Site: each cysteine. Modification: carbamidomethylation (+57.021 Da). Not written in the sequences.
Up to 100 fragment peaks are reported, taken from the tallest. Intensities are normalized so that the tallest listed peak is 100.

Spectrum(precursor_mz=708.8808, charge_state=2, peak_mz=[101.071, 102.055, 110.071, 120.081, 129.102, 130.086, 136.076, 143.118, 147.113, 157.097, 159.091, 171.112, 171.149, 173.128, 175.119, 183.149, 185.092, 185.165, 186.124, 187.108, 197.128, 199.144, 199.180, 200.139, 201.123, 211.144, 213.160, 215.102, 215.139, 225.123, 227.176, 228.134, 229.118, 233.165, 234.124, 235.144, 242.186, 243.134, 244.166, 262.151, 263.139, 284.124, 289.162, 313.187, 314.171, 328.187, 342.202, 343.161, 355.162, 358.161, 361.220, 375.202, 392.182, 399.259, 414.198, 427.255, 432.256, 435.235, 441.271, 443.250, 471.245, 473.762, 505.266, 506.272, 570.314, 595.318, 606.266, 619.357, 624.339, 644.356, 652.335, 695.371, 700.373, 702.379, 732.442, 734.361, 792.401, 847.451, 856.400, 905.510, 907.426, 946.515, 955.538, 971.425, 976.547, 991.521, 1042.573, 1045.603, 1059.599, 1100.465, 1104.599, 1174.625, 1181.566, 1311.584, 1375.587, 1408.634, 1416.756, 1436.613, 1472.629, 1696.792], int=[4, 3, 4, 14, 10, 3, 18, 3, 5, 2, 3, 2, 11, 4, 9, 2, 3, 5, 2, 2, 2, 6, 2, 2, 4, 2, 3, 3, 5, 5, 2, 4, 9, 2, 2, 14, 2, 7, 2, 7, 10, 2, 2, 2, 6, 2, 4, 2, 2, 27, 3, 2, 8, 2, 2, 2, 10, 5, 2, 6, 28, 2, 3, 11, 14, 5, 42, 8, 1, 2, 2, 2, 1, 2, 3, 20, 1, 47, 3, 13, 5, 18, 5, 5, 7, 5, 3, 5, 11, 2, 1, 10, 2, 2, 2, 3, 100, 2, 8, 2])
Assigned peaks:
parent	1416.756
y7	847.451
y5	606.266
b4	471.245
b3	358.161
y6	734.361
y8	946.515
b5	570.314
y9	1059.599
y10	1174.625
y1	175.119
b2	243.134
y2	262.151
a4	443.250
a2	215.139
b2-H2O	225.123
internal IDL	342.202
a1	102.055
y9-NH3	1042.573
y11^2+	644.356
internal KPS	313.187
y8^2+	473.762
internal DLV	328.187
internal IDLV	441.271
parent-NH3^2+	700.373
Peptide call: [Acetyl]-SIDLVLKPSCSR
Confidence: high, 99%
Mods: acetylation on the N-terminus
Molecular formula: C60H105N17O20S
Bond coverage: 9 of 11
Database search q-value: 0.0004
Neutral mass: 1415.747 Da
Order not fixed by the main ion series: P8-C10

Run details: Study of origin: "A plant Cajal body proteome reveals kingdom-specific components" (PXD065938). The analysed material came from Nicotiana benthamiana. Proteolysis: trypsin. Fragment m/z values are singly charged equivalents where a charge could be assigned, and as recorded otherwise.